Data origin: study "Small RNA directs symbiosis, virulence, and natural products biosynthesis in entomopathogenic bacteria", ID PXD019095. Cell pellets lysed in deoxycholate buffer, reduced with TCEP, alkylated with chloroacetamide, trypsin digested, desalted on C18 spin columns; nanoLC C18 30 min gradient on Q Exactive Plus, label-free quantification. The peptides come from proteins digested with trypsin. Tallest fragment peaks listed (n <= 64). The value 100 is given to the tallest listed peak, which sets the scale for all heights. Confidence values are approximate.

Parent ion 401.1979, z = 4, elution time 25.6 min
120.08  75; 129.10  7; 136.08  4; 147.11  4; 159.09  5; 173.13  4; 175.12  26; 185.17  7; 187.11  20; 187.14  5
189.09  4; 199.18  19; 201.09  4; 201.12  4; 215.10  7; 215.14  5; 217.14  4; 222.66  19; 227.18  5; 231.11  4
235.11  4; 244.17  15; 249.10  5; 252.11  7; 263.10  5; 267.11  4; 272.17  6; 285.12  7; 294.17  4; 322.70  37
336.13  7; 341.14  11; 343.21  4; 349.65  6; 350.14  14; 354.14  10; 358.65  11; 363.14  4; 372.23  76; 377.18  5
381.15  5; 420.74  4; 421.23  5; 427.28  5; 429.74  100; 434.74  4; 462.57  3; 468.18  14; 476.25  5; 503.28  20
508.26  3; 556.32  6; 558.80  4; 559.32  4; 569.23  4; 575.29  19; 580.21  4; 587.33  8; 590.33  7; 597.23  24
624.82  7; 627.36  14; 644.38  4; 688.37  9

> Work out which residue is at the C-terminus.
The residue is arginine (R).

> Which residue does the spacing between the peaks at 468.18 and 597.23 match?
The gap comes to 129.05. The residue that fits is glutamate (E), residue mass 129.04.

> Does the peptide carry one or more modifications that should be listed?
No.

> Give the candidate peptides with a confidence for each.
SEHNEFDVAELRR, 0.99

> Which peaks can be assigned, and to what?
immonium F = 120.08 | y1+ = 175.12 | internal DV-CO = 187.11 | a2+ = 189.09 | internal AE = 201.09 | internal DV = 215.10 | y3++ = 222.66 | internal FD-CO = 235.11 | internal EH-H2O = 249.10 | internal HN = 252.11 | internal FD = 263.10 | internal EH = 267.11 | y5++ = 322.70 | b3-H2O+ = 336.13 | b3+ = 354.14 | internal EHN-H2O = 363.14 | y6++ = 372.23 | internal EHN = 381.15 | y7-H2O++ = 420.74 | y7-NH3++ = 421.23 | y3-NH3+ = 427.28 | y7++ = 429.74 | y11+++ = 462.57 | b4+ = 468.18 | y8++ = 503.28 | y4-NH3+ = 556.32 | y9-H2O++ = 558.80 | a5+ = 569.23 | b5-NH3+ = 580.21 | b5+ = 597.23 | y10++ = 624.82 | y5-NH3+ = 627.36 | y5+ = 644.38

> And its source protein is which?
Pyridoxine/pyridoxamine 5'-phosphate oxidase (pdxH, Q7N3W5), residues 2 to 14.

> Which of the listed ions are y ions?
y1, y3, y5, y6, y7, y8, y10 and y11.